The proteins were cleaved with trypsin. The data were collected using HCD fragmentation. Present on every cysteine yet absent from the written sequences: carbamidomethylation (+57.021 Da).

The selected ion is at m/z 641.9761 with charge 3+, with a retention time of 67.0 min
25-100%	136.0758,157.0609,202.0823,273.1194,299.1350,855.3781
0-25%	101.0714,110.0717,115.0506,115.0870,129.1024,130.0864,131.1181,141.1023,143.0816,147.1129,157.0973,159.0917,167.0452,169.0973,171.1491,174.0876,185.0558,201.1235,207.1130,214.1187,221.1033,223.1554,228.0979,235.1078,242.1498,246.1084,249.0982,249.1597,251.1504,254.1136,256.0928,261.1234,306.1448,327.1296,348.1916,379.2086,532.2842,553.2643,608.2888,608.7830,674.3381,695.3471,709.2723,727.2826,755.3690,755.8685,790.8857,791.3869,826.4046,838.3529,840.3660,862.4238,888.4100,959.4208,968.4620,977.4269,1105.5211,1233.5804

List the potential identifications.
SNAAAYLQHLCYRNDK
Estimated confidence: 99%
Runners-up: none close

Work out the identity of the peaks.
{"Imm-Q": 101.0714, "Imm-H": 110.0717, "int AA-CO": 115.0870, "y1-H2O": 129.1024, "y1-NH3": 130.0864, "Imm-Y": 136.0758, "int AA": 143.0816, "y1": 147.1129, "a2": 174.0876, "b2-NH3": 185.0558, "b2": 202.0823, "int AY-CO": 207.1130, "int AAA": 214.1187, "int HL-CO": 223.1554, "int AY": 235.1078, "int LQ": 242.1498, "int HL": 251.1504, "b3-NH3": 256.0928, "b3": 273.1194, "int AAY": 306.1448, "b4-NH3": 327.1296, "int AYL": 348.1916, "int LQH": 379.2086, "y4": 532.2842, "y8++": 553.2643, "y9-H2O++": 608.2888, "y9-NH3++": 608.7830, "y5": 695.3471, "y11++": 755.3690, "y11++ iso1": 755.8685, "y12++": 790.8857, "y12++ iso1": 791.3869, "y13++": 826.4046, "y6-NH3": 838.3529, "y6": 855.3781, "y7": 968.4620, "y8": 1105.5211, "y9": 1233.5804}

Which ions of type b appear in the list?
b2 and b3.

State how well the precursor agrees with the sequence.
Using the theoretical m/z of 641.9759, one obtains an error of +0.4 ppm.